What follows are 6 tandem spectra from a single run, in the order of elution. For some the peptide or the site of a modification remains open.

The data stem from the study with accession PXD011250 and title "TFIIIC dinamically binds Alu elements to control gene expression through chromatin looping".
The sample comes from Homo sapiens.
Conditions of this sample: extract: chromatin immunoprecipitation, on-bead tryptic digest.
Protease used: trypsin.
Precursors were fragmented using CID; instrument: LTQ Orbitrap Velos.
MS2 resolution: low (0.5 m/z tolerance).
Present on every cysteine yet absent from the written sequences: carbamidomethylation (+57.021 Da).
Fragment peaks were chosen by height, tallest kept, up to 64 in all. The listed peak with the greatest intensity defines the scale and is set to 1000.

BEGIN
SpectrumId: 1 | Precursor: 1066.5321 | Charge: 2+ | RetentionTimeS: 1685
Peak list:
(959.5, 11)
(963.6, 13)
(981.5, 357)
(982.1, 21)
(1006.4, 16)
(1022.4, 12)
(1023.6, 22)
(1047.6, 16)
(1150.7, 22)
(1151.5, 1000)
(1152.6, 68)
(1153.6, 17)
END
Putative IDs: {"LEQFRVAHEDPMYDIIR": "60%"}
Fragment annotation: 981.5 is b8 | 1151.5 is y9 | 1152.6 is y9 isotope

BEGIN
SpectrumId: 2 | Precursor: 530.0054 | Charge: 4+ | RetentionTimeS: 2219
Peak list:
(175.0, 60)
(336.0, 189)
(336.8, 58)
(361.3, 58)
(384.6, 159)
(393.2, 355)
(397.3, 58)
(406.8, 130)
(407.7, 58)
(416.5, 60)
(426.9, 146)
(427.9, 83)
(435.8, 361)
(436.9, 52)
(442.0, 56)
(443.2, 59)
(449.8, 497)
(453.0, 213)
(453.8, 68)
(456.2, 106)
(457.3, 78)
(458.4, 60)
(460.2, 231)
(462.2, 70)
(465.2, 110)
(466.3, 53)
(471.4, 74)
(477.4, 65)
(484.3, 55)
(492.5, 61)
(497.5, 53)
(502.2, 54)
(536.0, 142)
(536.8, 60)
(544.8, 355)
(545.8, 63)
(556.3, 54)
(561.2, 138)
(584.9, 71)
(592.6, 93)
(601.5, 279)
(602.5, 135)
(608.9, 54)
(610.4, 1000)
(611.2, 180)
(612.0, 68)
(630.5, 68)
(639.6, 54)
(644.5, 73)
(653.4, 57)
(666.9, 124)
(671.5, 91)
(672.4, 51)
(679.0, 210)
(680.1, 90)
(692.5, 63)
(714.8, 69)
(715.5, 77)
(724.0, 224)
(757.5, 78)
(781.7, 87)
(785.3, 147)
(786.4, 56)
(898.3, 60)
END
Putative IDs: {"YRHVDNIMFENHTVADR": "99%"}
Fragment annotation: 175.0 is y1 | 336.0 is b5++ | 361.3 is y3 | 393.2 is b6++ or b9+++ | 406.8 is y7++ | 435.8 is b10+++ | 443.2 is y4-NH3 | 449.8 is b7++ | 460.2 is y4 | 471.4 is y8++ | 544.8 is y9++ | 556.3 is b4 | 561.2 is y5 | 610.4 is y10++ | 666.9 is y11++ | 671.5 is b5 | 672.4 is b5 isotope | 724.0 is y12++ | 781.7 is y13++ | 785.3 is b6 | 786.4 is b6 isotope | 898.3 is b7

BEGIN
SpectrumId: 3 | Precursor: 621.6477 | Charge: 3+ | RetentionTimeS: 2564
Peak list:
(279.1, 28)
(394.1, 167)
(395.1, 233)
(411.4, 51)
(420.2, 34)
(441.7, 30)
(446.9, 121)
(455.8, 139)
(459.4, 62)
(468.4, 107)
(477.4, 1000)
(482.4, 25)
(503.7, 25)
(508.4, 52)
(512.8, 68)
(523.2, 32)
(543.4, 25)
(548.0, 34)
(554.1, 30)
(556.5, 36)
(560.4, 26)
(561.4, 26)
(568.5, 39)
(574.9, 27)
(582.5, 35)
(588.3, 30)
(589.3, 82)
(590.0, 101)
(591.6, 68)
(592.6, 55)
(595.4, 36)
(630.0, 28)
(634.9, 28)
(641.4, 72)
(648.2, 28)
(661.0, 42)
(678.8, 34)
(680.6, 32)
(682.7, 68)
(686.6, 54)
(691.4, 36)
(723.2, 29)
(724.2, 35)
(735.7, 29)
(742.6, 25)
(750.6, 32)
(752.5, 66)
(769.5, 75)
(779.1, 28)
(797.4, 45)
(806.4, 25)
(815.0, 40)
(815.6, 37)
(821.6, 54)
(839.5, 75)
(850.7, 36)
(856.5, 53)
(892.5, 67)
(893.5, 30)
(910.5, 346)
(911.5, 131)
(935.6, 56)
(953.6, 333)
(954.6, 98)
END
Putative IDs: {"ELDHRTSGGLHAYPGPR": "60%"}
Fragment annotation: 455.8 is y8++ | 468.4 is b9-H2O++ | 477.4 is b9++ | 589.3 is y5 | 752.5 is b6 | 797.4 is y7 | 839.5 is b7 | 910.5 is y8 | 911.5 is y8 isotope | 953.6 is b9 | 954.6 is b9 isotope

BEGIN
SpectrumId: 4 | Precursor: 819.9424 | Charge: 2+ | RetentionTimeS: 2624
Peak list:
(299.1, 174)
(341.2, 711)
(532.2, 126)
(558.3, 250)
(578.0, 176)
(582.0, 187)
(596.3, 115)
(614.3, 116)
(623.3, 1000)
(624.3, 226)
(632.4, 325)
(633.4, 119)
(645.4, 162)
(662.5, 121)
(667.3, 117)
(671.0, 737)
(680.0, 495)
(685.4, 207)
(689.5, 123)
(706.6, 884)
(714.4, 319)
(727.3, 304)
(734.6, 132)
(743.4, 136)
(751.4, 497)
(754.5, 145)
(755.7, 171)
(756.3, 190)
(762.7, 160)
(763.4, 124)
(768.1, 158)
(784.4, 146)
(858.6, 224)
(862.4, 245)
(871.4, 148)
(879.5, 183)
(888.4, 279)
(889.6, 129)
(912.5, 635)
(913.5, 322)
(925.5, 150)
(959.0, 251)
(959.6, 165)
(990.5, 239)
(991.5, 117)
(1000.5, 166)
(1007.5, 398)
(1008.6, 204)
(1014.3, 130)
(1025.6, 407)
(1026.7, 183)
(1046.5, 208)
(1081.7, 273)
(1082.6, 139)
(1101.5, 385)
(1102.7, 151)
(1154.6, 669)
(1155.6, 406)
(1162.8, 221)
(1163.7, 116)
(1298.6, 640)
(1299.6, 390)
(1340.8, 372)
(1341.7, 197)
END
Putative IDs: unassigned

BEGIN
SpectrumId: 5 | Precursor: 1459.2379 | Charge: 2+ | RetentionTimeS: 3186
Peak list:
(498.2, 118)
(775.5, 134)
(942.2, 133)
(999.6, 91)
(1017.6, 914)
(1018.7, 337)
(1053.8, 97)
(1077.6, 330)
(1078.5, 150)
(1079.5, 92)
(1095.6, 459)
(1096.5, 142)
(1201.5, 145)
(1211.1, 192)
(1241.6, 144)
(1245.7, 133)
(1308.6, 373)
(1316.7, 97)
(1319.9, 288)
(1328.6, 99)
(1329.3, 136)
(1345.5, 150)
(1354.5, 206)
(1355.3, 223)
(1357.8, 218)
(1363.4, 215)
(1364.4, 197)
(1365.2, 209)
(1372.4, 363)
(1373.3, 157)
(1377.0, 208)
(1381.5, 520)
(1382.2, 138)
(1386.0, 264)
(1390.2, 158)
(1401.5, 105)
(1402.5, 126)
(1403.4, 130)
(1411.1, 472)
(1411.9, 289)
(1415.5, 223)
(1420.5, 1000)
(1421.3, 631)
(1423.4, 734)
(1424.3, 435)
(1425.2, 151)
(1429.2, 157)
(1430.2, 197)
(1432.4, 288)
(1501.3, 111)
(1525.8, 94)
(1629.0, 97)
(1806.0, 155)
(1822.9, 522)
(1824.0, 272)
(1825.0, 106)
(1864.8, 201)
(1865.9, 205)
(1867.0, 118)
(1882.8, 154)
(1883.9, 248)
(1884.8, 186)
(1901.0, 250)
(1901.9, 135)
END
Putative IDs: {"ERPDLQLQDRYEEIDLETGILESR": "90%"}
Fragment annotation: 498.2 is b4 | 775.5 is y7 | 999.6 is y9-H2O | 1017.6 is y9 | 1018.7 is y9 isotope | 1077.6 is b9-H2O | 1095.6 is b9 | 1096.5 is b9 isotope | 1245.7 is y11 | 1316.7 is y22++ | 1372.4 is b23++ | 1525.8 is b12-H2O | 1806.0 is y15-NH3 | 1822.9 is y15 | 1824.0 is y15 isotope | 1882.8 is b15-H2O | 1883.9 is b15-NH3 | 1884.8 is b15-NH3 isotope | 1901.0 is b15 | 1901.9 is b15 isotope

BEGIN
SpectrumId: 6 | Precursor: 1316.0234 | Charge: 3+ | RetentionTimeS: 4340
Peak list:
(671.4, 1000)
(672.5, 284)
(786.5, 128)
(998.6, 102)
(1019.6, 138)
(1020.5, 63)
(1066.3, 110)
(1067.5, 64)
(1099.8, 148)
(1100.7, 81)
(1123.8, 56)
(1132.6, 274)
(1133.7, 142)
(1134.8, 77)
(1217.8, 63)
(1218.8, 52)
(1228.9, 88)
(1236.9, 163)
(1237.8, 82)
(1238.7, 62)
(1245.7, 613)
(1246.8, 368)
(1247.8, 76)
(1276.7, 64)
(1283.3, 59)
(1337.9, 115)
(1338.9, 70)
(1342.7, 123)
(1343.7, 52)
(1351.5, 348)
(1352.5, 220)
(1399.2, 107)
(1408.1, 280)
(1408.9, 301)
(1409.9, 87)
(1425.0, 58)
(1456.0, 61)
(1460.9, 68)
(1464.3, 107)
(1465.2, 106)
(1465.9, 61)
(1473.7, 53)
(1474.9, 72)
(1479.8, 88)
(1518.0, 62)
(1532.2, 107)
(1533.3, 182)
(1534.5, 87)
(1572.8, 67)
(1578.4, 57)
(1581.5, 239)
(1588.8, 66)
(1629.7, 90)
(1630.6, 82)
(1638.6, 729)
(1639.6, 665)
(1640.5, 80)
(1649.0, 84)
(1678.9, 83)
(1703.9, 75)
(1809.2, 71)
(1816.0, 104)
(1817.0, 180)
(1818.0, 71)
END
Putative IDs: {"SFFQAATEHLLPMGTALPLLEAQAATHTLVDPITGQR": "90%"}
Fragment annotation: 671.4 is y6 | 672.5 is y6 isotope | 786.5 is y7 | 998.6 is y9 | 1019.6 is b9 | 1020.5 is b9 isotope | 1066.3 is y20++ | 1099.8 is y10 | 1100.7 is y10 isotope | 1132.6 is b10 | 1133.7 is b10 isotope | 1236.9 is y11 | 1237.8 is y11 isotope | 1245.7 is b11 | 1246.8 is b11 isotope | 1337.9 is y12 | 1338.9 is y12 isotope | 1342.7 is b12 | 1343.7 is b12 isotope | 1351.5 is y26++ | 1408.1 is y27++ | 1408.9 is y13 | 1409.9 is y13 isotope | 1464.3 is y28++ | 1465.9 is b28-H2O++ | 1473.7 is b13 | 1474.9 is b28++ | 1479.8 is y14 | 1533.3 is y29++ | 1638.6 is b31++ | 1678.9 is y16 | 1816.0 is b17